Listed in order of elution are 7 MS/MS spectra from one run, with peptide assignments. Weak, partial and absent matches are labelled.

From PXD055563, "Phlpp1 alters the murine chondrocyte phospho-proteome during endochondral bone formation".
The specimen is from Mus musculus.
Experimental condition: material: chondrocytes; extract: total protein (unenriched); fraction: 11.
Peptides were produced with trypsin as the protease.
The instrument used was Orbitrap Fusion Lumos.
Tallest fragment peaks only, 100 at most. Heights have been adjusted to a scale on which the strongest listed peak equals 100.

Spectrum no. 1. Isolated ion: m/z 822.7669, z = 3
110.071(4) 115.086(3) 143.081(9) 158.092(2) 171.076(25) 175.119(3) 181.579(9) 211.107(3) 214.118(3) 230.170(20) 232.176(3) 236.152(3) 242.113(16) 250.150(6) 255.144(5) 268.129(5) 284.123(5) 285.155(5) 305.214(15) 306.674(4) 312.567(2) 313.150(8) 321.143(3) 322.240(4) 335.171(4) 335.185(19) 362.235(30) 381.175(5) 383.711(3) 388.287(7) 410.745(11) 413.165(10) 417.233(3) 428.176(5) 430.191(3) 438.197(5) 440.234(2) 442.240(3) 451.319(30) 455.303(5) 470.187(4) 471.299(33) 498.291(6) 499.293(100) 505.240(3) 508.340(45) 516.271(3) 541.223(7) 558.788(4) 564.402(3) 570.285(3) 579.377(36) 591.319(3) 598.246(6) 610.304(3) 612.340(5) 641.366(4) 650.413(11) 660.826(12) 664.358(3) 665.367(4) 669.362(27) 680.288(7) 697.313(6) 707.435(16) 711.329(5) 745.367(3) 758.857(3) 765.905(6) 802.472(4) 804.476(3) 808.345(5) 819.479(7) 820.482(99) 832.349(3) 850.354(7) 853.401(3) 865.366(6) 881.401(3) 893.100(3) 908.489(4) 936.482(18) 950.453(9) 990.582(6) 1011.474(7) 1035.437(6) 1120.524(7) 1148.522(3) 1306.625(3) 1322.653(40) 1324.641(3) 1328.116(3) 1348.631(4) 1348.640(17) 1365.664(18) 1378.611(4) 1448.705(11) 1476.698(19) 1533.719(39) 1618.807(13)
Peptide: (+304.21)-GHP(+15.99)GPP(+15.99)GP(+15.99)P(+15.99)GEQGLP(+15.99)GAAGK(+304.21) (prob. 75%)
Observed mass: 2465.279 Da
Ions assigned:
b2+	499.293
y6+	820.482
y2+	508.340
b13+	1533.719
y3+	579.377
a2+	471.299
b1+	362.235
y1+	451.319
b4+	669.362
int P(+15.99)G	171.076
b4++	335.185
b12+	1476.698
b7+	936.482
b11+	1348.640
int P(+15.99)GA	242.113
y5+	707.435
intact tag	305.214
y4+	650.413
a12+	1448.705
y6++	410.745
int P(+15.99)P(+15.99)GE	413.165
int AA	143.081
int P(+15.99)GAA	313.150
int P(+15.99)P(+15.99)GEQ	541.223
y8+	990.582
b2++	250.150
y13++	765.905
int P(+15.99)P(+15.99)GEQG	598.246
int P(+15.99)GP	268.129
int P(+15.99)GPP(+15.99)G	438.197
int P(+15.99)GPP(+15.99)	381.175
int P(+15.99)GEQ	428.176
b3+	612.340
int P(+15.99)GP(+15.99)	284.123
a7+	908.489
a4+	641.366
Imm-H	110.071
b3++	306.674
int PP(+15.99)	211.107
b13-NH3++	758.857
b10++	610.304
int AA-CO	115.086
b5++	383.711
b6++	440.234

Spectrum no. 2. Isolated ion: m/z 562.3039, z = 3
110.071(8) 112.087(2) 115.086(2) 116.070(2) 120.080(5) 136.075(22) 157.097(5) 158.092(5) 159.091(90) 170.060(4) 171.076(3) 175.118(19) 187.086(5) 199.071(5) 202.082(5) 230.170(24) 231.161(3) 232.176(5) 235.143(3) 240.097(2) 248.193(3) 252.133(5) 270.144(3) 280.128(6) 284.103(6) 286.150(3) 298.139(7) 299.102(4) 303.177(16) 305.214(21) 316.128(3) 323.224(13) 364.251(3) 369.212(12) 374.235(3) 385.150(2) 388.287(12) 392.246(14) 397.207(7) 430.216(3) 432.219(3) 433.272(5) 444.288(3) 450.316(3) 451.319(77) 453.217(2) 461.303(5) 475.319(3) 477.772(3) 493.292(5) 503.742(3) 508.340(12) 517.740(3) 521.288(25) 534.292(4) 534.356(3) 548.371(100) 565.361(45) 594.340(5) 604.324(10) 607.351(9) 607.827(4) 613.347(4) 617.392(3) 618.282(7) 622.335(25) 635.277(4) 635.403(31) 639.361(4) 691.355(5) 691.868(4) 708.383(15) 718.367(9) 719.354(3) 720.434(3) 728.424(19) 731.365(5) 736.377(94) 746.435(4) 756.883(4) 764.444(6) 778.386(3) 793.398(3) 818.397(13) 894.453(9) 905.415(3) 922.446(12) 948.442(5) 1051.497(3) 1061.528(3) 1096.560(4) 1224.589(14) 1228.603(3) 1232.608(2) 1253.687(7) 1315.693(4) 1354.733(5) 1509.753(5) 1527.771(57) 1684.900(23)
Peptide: (+304.21)-RYLESLGEEQR as its M+1 isotope (prob. 90%)
PTMs: a TMTpro tag on the N-terminus
Protein's organism: Mus musculus
Observed mass: 1683.890 Da (M+1 peak)
Ions assigned:
Imm-Y	136.075
intact tag	305.214
y1+	175.118
y2+	303.177
y7+	818.397
b2-NH3+	607.351
y5+	618.282
y1-NH3+	158.092
y6+	731.365
y2-NH3+	286.150
b3-NH3+	720.434
b1++	231.161
y3+	432.219
Imm-R-NH3	112.087

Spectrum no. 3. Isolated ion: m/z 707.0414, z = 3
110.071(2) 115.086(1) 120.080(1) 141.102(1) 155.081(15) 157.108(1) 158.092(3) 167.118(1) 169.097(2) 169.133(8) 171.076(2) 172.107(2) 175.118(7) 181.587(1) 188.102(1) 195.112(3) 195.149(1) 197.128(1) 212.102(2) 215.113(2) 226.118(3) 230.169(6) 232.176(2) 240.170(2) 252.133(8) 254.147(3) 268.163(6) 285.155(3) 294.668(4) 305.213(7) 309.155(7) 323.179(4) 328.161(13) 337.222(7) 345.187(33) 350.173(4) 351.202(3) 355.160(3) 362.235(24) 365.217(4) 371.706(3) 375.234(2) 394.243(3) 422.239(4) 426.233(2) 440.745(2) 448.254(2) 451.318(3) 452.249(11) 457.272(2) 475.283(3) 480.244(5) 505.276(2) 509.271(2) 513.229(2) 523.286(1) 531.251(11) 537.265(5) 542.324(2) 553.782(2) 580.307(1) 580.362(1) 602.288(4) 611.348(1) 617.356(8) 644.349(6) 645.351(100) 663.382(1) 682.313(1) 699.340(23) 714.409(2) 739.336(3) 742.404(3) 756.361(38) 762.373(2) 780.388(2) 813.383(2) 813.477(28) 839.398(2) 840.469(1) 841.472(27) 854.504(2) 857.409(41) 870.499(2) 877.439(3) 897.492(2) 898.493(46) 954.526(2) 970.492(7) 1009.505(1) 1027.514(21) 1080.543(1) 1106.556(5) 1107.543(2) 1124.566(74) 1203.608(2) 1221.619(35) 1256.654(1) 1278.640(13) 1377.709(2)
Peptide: (+304.21)-GP(+15.99)P(+15.99)GPVGPPGLTGPAGEP(+15.99)GR (prob. 75%)
Observed mass: 2118.102 Da
Ions assigned:
b4+	645.351
y12+	1124.566
b7+	898.493
y9+	857.409
y8+	756.361
y13+	1221.619
y3+	345.187
a6+	813.477
b6+	841.472
b1+	362.235
y7+	699.340
y11+	1027.514
int GP	155.081
y3-NH3+	328.161
y14+	1278.640
y5+	531.251
int GPP	252.133
int PV-CO	169.133
a4+	617.356
y1+	175.118
y10+	970.492
intact tag	305.213
int GPPG	309.155
int PGL	268.163
y12-H2O+	1106.556
int P(+15.99)P(+15.99)GPVG	537.265
int P(+15.99)P(+15.99)GPV	480.244
y6+	602.288
int PPGL	365.217
y7++	350.173
int PAGE	355.160
int PP	195.112
int PVGP	351.202
b2+	475.283
int GPV	254.147
b5+	742.404
y1-NH3+	158.092
y8-NH3+	739.336
int GPA	226.118
b2-H2O+	457.272
y12-NH3+	1107.543
y12-H2O++	553.782
int P(+15.99)G	171.076
a5+	714.409
y15+	1377.709
y13-H2O+	1203.608
int PVGPPG	505.276
int PA	169.097
int PVGPP	448.254
int PGLTG	426.233
y2-NH3+	215.113
y9-H2O+	839.398
a7+	870.499
y7-NH3+	682.313
int PPGLTG	523.286
int PA-CO	141.102
y1-H2O+	157.108
int PV	197.128
int PP-CO	167.118
y11-H2O+	1009.505

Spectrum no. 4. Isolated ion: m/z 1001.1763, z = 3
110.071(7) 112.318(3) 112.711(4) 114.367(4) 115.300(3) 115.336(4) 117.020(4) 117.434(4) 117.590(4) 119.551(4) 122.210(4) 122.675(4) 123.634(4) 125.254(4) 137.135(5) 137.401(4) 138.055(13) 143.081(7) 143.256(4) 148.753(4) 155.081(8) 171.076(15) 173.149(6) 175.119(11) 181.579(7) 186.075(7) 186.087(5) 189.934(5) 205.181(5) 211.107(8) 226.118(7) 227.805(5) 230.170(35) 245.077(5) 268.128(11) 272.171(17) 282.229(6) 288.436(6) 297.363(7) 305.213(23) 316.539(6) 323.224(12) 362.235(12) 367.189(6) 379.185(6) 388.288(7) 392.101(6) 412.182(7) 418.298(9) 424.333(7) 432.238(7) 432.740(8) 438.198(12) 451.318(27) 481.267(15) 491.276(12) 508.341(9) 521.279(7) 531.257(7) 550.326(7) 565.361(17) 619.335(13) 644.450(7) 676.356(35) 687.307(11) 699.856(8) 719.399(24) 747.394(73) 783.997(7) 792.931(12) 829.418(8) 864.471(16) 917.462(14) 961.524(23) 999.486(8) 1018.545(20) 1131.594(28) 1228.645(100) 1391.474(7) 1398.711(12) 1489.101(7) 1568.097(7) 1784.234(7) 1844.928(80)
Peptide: (+304.21)-GEQGAP(+15.99)GPSGFQGLP(+15.99)GPP(+15.99)GPP(+15.99)GEGGK(+304.21) (prob. 70%)
Observed mass: 3000.507 Da
Ions assigned:
y10+	1228.645
b5+	747.394
b4+	676.356
y9+	1131.594
y1+	451.318
a5+	719.399
y7+	961.524
intact tag	305.213
y8+	1018.545
y3+	565.361
y6+	864.471
int P(+15.99)G	171.076
y7++	481.267
b7+	917.462
b3+	619.335
b2+	491.276
int P(+15.99)GPP(+15.99)G	438.198
y12+	1398.711
b1+	362.235
int P(+15.99)GP	268.128
y2+	508.341
y12++	699.856
int GP	155.081
y6++	432.740
int PP(+15.99)	211.107
int P(+15.99)GPSG	412.182
int P(+15.99)G-CO	143.081
int QG	186.087

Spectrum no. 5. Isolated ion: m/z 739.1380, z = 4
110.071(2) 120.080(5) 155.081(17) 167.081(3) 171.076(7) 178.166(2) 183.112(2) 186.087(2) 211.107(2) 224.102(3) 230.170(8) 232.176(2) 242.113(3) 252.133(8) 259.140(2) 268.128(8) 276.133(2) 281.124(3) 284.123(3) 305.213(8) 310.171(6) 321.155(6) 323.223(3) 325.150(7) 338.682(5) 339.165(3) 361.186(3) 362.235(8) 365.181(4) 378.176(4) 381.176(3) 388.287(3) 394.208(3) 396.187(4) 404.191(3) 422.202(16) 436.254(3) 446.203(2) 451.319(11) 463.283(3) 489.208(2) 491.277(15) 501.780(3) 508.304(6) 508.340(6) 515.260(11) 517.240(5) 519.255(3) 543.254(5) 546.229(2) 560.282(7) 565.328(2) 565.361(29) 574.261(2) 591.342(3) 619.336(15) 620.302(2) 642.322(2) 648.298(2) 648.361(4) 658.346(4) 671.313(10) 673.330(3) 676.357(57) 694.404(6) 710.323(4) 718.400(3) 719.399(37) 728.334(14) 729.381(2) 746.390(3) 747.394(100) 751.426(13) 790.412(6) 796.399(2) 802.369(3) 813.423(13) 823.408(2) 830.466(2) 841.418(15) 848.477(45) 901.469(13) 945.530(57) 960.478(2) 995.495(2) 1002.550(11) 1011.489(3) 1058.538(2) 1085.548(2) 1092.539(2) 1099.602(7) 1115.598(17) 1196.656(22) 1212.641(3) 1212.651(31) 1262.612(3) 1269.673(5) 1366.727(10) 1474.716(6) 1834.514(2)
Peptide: (+304.21)-GEQGAPGPSGFQGLPGPP(+15.99)GPPGEGGK(+304.21) (prob. 65%)
Observed mass: 2952.523 Da
Ions assigned:
b5+	747.394
y7+	945.530
b4+	676.357
y6+	848.477
a5+	719.399
y10+	1212.651
y3+	565.361
y9+	1115.598
int PG	155.081
int PGPP(+15.99)G	422.202
b3+	619.336
b2+	491.277
y5+	751.426
b7+	901.469
y8+	1002.550
y1+	451.319
y12+	1366.727
b1+	362.235
int GPP(+15.99)	268.128
intact tag	305.213
int PGP	252.133
int P(+15.99)G	171.076
int GPP(+15.99)G	325.150
y2+	508.340
b13+	1474.716
y4+	694.404
int PGPSGF	543.254
Imm-F	120.080
int PSGFQ	517.240
y11+	1269.673
int PGPP(+15.99)	365.181
b4-H2O+	658.346
a4+	648.361
int PGPSG	396.187
int GPS	242.113
int PGPS	339.165
int GPS-H2O	224.102
a2+	463.283
int PPGE	381.176
a3+	591.342
y8++	501.780
int PGE	284.123
int PGPP(+15.99)GP	519.255
b9+	1085.548
b5-H2O+	729.381
int PSGFQG	574.261
int QG	186.087
y6-H2O+	830.466
int PP(+15.99)-CO	183.112
int FQ	276.133
int PP(+15.99)	211.107

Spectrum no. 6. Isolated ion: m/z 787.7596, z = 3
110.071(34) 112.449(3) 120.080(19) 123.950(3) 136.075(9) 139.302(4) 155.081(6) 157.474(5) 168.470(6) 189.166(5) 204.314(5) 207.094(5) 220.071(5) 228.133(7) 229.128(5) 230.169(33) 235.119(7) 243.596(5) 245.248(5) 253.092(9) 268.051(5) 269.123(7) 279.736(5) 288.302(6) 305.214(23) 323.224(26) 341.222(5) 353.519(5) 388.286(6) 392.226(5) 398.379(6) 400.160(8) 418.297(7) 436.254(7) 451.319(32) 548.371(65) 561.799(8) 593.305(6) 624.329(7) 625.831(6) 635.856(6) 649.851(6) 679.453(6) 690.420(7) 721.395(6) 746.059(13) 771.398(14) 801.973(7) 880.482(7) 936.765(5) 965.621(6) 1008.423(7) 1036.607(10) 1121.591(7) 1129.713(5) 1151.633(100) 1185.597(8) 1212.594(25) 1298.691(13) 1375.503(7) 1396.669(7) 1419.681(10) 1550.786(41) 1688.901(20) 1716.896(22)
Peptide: (+304.21)-RVFITDDFHDMMPK(+304.21) as its M+1 isotope (prob. 50%)
Observed mass: 2360.257 Da (M+1 peak)
Ions assigned:
b7+	1151.633
y2+	548.371
b10+	1550.786
Imm-H	110.071
y1+	451.319
intact tag	305.214
Imm-F	120.080
b8+	1298.691
b6+	1036.607
int HD	253.092
int DFH	400.160
b3-NH3+	690.420
a3+	679.453
b8++	649.851

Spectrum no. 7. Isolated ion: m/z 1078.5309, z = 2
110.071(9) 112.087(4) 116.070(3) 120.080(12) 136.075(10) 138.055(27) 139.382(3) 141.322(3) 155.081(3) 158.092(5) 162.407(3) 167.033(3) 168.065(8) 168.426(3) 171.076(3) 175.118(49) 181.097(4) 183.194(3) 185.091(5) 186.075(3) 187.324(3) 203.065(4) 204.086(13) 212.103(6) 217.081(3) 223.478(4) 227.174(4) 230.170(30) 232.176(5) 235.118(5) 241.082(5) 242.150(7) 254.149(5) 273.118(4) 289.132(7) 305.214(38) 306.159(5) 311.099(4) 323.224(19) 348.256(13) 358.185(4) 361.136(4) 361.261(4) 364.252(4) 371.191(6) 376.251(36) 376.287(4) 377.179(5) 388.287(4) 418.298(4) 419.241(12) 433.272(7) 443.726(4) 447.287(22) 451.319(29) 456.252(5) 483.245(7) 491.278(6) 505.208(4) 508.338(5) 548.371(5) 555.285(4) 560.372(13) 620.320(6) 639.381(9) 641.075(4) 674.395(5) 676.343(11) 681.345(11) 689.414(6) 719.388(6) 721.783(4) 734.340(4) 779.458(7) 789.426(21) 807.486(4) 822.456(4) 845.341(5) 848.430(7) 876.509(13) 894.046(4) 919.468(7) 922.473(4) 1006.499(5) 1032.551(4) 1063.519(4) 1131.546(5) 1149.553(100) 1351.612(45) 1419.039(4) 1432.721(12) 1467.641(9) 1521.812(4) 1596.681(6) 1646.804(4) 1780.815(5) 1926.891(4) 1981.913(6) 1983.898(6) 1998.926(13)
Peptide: (+304.21)-AALEDSN(+0.98)GSSELQEIMR as its M+1 isotope (prob. 90%)
PTMs: a TMTpro tag on the N-terminus and deamidation on N7
Protein's organism: Mus musculus
Observed mass: 2155.047 Da (M+1 peak)
Ions assigned:
y10+	1149.553
y1+	175.118
y12+	1351.612
intact tag	305.214
b1+	376.251
b2+	447.287
y6+	789.426
a1+	348.256
b3+	560.372
y3+	419.241
y5+	676.343
y2-NH3+	289.132
b4+	689.414
int ELQ	371.191
y2+	306.159
b7+	1006.499
y1-NH3+	158.092
y10-H2O+	1131.546
int GSSE	361.136
Imm-R-NH3	112.087
b8+	1063.519